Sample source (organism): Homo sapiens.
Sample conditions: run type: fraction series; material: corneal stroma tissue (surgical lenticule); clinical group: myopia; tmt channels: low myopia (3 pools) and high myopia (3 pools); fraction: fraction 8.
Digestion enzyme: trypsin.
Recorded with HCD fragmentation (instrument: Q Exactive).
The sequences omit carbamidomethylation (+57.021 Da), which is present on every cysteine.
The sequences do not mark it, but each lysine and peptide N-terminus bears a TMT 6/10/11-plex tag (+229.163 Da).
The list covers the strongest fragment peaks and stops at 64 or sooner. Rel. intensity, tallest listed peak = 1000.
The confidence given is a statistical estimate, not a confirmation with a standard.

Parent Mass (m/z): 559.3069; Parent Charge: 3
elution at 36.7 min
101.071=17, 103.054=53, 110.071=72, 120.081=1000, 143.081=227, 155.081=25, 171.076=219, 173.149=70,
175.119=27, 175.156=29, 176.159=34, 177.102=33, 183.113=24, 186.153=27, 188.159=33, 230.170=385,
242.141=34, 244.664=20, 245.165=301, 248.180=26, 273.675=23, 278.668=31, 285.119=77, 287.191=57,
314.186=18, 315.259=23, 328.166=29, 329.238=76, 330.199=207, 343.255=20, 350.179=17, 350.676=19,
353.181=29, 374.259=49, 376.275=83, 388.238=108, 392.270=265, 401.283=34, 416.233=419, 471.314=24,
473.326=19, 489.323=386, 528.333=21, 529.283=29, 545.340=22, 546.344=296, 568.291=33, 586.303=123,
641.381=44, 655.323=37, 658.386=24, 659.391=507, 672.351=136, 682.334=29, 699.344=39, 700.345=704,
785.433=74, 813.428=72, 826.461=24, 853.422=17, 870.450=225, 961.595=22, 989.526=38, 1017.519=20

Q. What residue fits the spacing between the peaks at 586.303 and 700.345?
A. Observed 114.042, residue mass 114.043, matched to asparagine (N).

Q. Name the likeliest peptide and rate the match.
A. GEP(+15.99)GNIGFP(+15.99)GP(+15.99)K
Chance of being right: 90%

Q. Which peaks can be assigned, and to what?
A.
376.275: y1
489.323: y2
245.165: y2²⁺
546.344: y3
273.675: y3²⁺
659.391: y4
330.199: y4²⁺
287.191: b1
416.233: b2
529.283: b3
586.303: b4
700.345: b5
813.428: b6
870.450: b7
1017.519: b8
471.314: y2-H2O
528.333: y3-H2O
641.381: y4-H2O
568.291: b4-H2O
682.334: b5-H2O
853.422: b7-NH3
388.238: a2
672.351: a5
785.433: a6
989.526: a8
143.081: internal-P(+15.99)G-CO
171.076: internal-P(+15.99)G
285.119: internal-P(+15.99)GN
120.081: immonium F
230.170: cleaved tag

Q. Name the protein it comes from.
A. Collagen alpha-2(I) chain (COL1A2, P08123), residues 487 to 498.